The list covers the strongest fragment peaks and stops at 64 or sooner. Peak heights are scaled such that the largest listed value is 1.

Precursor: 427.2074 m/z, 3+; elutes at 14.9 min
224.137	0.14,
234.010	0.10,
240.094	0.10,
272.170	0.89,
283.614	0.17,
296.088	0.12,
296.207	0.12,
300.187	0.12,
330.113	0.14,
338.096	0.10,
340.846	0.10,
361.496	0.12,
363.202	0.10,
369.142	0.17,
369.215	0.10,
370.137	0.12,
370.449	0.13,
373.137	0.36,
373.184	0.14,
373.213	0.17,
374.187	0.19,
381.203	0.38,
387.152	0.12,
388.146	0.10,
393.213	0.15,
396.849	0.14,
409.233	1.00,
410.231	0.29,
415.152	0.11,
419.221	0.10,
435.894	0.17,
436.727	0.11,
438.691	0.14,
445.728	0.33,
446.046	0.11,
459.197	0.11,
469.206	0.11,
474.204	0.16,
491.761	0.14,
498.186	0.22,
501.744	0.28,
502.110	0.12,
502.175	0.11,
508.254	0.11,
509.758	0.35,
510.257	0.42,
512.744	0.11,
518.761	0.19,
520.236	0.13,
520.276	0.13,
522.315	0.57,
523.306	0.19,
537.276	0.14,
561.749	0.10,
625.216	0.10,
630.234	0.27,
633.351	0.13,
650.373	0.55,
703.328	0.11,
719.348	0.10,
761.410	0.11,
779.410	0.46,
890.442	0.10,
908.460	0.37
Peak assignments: 272.170 is y(2) +PR, 409.233 is y(3) +H, 522.315 is y(4) +I, 650.373 is y(5) +Q, 779.410 is y(6) +E, 908.460 is y(7) +E, 518.761 is y(8) 2+ +Q, 630.234 is b(5), 633.351 is y(5)-NH3, 761.410 is y(6)-H2O, 381.203 is y(6)-H2O 2+, 890.442 is y(7)-H2O, 445.728 is y(7)-H2O 2+, 509.758 is y(8)-H2O 2+, 510.257 is y(8)-NH3 2+, 369.142 is internal QEE-H2O, 373.137 is internal DQE, 387.152 is internal QEE, 502.175 is internal DQEE, 508.254 is internal EQIH
Possible identities:
  [+57.0215]-ADQEEQIHPR - 70%
Measured neutral mass: 1278.600 Da

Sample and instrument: In terms of species, the sample is from Homo sapiens. Sample conditions: strain: FreeStyle 293-F; material: cells; treatment: vehicle (DMSO); time: 10 min. Digestion: trypsin.